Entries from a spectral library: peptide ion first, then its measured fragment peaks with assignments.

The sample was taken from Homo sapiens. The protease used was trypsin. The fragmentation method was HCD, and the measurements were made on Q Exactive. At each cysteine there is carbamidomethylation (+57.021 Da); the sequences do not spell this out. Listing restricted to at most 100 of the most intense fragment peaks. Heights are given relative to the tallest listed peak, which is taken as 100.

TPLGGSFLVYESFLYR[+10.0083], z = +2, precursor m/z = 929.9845
101.072	7	?
102.055	7	Imm-E
120.081	12	Imm-F
130.159	7	?
159.092	8	?
171.113	75	a2
183.150	40	int PL-28
185.127	33	y1
199.108	75	b2
211.144	10	int PL
235.747	7	?
268.165	11	int PLG
294.180	12	b3-18
312.191	33	b3
325.186	25	int PLGG
348.193	8	y2
369.216	18	b4
444.221	9	?
495.257	8	b6-18
672.377	10	?
695.372	38	y5
823.407	8	?
824.415	28	y6
879.445	12	y15^2
926.022	9	?
987.480	83	y7
989.495	10	?
1086.547	100	y8
1199.642	59	y9
1325.162	9	?
1346.708	45	y10
1347.668	13	?
1433.714	22	y11
1490.721	30	?
1547.771	90	y13
1660.815	33	?
1661.852	20	?
1894.634	10	?
Est. probability: 0.99

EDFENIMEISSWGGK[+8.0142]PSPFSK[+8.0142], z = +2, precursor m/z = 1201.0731
102.055	6	a1
104.053	5	Imm-M
110.071	8	?
120.081	93	Imm-F
129.102	6	?
136.076	7	?
137.105	6	?
137.116	33	y1-18
155.127	9	y1
159.091	7	Imm-W
188.592	5	?
199.071	10	?
200.139	8	int NI-28
213.087	5	?
215.138	5	?
216.099	8	int EN-28
217.081	7	a2
217.134	8	int PF-28
226.083	6	int EN-18
227.066	9	b2-18
228.132	13	int NI
242.160	30	y2
244.093	20	int EN
245.076	32	b2
245.128	10	int PF
261.091	7	int ME
261.122	5	?
262.150	8	?
277.119	42	int FE
283.143	6	?
319.227	5	?
326.171	9	?
332.161	7	int SPF
346.140	9	?
357.177	8	int ENI
374.133	27	b3-18
374.175	8	int IME
391.162	28	int FEN
392.142	29	b3
425.240	7	?
486.280	71	y4
503.176	25	b4-18
504.245	17	int FENI
516.246	9	int PSPFS
521.186	7	b4
611.299	9	?
617.225	7	b5-18
618.206	21	b5-17
619.275	8	?
635.228	42	b5
652.351	7	y6-18
670.366	100	y6
730.302	23	b6-18
731.296	30	b6-17
748.317	38	b6
792.374	6	?
806.475	6	y7
863.481	9	y8
879.351	7	b7
920.511	51	y9
998.461	7	b18-17^2
1008.384	8	b8
1067.468	9	?
1106.585	27	y10
1164.546	26	?
1165.566	10	?
1170.091	18	?
1193.611	22	y11
1279.639	7	?
1280.659	65	y12
1393.722	26	y13
1522.758	24	y14
1523.741	10	?
1524.763	7	?
1653.820	43	y15
1655.804	9	?
Est. probability: 0.99

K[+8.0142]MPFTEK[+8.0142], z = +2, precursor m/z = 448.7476
101.071	1	?
102.055	3	Imm-E
104.053	10	Imm-M
108.118	4	?
110.072	12	?
120.081	5	Imm-F
129.102	3	?
130.086	3	?
136.112	4	?
137.104	7	?
137.116	100	y1-18
147.113	4	?
155.127	14	y1
169.134	2	?
172.115	2	?
173.128	3	?
174.135	8	?
175.131	5	?
178.053	1	?
184.119	1	?
192.159	4	?
203.103	2	?
215.139	1	?
217.134	15	?
222.138	9	?
223.135	1	?
226.118	2	?
227.066	1	?
231.095	1	?
232.122	8	?
245.076	1	?
245.129	16	?
248.148	3	?
266.158	6	y2-18
268.157	5	b2
282.118	2	?
284.170	5	y2
306.683	2	?
315.171	4	y5^2
328.165	6	int PFT-18
342.676	6	?
346.176	10	int PFT
362.025	3	?
367.206	3	y3-18
376.170	1	int MPF
378.167	1	int FTE
385.217	18	y3
431.191	1	?
439.736	1	?
457.206	4	?
475.219	9	int PFTE
477.216	1	int MPFT
493.231	2	?
514.275	2	y4-18
532.285	10	y4
541.309	1	?
547.280	2	?
561.280	1	?
611.322	5	y5-18
628.336	1	?
629.336	34	y5
660.400	2	?
760.377	8	y6
Est. probability: 0.99